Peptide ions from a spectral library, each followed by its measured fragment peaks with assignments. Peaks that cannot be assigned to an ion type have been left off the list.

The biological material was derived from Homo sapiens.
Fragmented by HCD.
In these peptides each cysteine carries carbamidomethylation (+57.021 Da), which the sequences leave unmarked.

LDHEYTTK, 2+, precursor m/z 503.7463
102.055 17 Imm-E
110.072 29 Imm-H
129.102 64 y_1-H2O
130.086 37 y_1-NH3
136.076 16 Imm-Y
147.113 52 y_1
201.123 14 a_2
229.118 6 b_2
230.149 8 y_2-H2O
248.161 19 y_2
249.098 5 int HE-H2O
253.093 11 int DH
267.109 13 int HE
348.163 9 b_3-H2O
349.207 6 y_3
366.177 19 b_3
380.685 10 y_6-H2O²⁺
382.135 6 int DHE
389.690 100 y_6²⁺
438.198 11 y_7-H2O²⁺
447.204 43 y_7²⁺
477.208 6 b_4-H2O
494.740 25 precursor-H2O²⁺
512.273 16 y_4
545.199 6 int DHEY
641.315 27 y_5
658.282 9 b_5
741.316 7 b_6-H2O
778.375 19 y_6
893.396 14 y_7
Confidence in the match: 0.99